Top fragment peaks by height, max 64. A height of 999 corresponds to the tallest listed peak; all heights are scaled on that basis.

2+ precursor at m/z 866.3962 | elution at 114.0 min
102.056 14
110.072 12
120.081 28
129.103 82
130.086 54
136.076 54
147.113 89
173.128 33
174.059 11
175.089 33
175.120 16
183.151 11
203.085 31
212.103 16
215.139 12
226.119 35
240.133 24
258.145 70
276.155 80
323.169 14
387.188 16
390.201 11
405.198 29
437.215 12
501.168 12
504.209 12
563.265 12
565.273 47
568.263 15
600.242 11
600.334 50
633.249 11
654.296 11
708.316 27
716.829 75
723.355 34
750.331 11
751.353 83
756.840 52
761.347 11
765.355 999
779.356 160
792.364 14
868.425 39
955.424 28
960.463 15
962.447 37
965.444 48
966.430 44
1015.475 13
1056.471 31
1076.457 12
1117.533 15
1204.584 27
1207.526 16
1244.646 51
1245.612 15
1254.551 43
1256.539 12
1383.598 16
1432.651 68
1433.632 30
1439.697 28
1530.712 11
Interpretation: MAPPQNQWPNYEEK (99%)
Modifications: none
Molecular formula: C77H110N20O24S
Precursor mass error: +3.2 ppm
Explained intensity: 75%
From protein: Afadin (AFDN, P55196)
Residues: 1242-1255
Organism: Homo sapiens
Assignments:
765.355: y12++
779.356: y6
147.113: y1
751.353: internal PPQNQW
129.103: y1-H2O
276.155: y2
716.829: y11++
258.145: y2-H2O
1432.651: y11
136.076: imm Y
130.086: y1-NH3
756.840: y12-NH3++
965.444: y7
565.273: internal PPQNQ
226.119: internal PQ
175.089: a2
203.085: b2
405.198: y3
708.316: y11-NH3++
387.188: y3-H2O
1207.526: y9
212.103: internal PN
568.263: y4
323.169: internal PPQ
792.364: y13-NH3++
102.056: imm E
437.215: internal PPQN
504.209: internal PNYE
654.296: internal PQNQW
633.249: internal PNYEE
761.347: y6-H2O
750.331: b7-NH3

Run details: The sample material stems from Homo sapiens. Sample details: material: cell line; strain: OVISE. Protease: trypsin. Fragmentation used: HCD.